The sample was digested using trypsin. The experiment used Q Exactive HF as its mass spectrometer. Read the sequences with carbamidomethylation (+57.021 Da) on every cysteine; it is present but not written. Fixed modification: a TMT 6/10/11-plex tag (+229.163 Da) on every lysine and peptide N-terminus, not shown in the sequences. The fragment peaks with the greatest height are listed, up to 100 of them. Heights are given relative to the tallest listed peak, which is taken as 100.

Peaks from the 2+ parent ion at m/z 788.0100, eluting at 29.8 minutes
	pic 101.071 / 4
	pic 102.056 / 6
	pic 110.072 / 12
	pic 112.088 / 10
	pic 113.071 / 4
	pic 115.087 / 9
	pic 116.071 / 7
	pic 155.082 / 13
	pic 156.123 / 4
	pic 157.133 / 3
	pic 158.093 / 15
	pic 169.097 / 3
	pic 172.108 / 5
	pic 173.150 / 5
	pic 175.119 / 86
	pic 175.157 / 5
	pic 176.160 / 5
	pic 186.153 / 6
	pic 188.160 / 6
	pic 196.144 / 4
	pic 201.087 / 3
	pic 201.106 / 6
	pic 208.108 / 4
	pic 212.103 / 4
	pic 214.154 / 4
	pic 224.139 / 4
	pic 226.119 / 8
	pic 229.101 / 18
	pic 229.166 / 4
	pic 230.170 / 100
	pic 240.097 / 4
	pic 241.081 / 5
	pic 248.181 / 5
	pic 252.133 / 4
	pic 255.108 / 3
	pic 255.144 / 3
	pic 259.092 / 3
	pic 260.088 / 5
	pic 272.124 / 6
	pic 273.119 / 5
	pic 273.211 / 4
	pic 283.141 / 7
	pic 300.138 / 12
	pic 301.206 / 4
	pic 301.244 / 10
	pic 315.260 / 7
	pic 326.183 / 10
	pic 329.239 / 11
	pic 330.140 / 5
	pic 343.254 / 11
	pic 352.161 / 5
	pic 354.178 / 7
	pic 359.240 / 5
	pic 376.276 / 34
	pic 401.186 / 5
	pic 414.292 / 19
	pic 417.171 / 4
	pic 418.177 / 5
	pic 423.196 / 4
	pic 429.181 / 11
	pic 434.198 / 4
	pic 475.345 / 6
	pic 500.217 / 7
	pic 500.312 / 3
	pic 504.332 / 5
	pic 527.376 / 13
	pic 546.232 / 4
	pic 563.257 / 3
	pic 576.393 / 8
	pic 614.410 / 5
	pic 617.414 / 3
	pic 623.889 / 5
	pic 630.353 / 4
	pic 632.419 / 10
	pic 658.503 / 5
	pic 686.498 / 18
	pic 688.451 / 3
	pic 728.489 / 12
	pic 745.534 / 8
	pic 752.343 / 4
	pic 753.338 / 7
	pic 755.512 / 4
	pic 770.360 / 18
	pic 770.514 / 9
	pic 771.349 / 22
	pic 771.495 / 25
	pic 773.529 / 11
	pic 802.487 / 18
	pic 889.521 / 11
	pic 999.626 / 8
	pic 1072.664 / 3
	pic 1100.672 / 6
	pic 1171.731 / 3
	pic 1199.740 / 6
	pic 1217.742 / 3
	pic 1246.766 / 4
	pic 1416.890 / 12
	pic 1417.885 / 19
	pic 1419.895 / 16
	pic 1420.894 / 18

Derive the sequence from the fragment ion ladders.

Precursor at m/z 788.0100 and 2+, hence neutral mass 1574.005 Da.

Reading from the C-terminal end, the y series starts at water plus a proton (19.018):
y1 376.276: +357.258 = K(+229.16)
y2 475.345: +99.069 = V
y3 576.393: +101.048 = T
y5 802.487: +226.094 = a gap that fits E + P (order open)
y6 889.521: +87.034 = S
Intact peptide (MH+) less the final y ion: 685.49 = a gap that fits K(+229.16) + V, after taking off the terminal +229.16 (order open)

b series read N-terminus first; origin at a proton (1.007):
b1 329.239: +328.232 = V with the terminal +229.16
b2 686.498: +357.259 = K(+229.16)
b3 773.529: +87.031 = S
b5 999.626: +226.097 = a gap that fits E + P (order open)
b6 1100.672: +101.046 = T
b7 1199.740: +99.068 = V
The whole peptide (MH+ - H2O) lies 357.26 above the last b ion, matching K(+229.16)

That gives VKS{226.097}TVK; these steps do not settle the rest.

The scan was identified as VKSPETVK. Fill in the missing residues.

226.097 = PE (calculated 226.095)
Whole peptide: calculated 1574.001 Da, measured 1574.005.

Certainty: 0.99
Peaks accounted for:
y1 376.276
y2 475.345
y3 576.393
y5 802.487
y6 889.521
y7²⁺ 623.889
b1 329.239
b2 686.498
b3 773.529
b5 999.626
b5²⁺ 500.312
b6 1100.672
b7 1199.740
b3-H2O 755.512
a1 301.244
a2 658.503
a3 745.534
E immonium 102.056
tag ion 230.170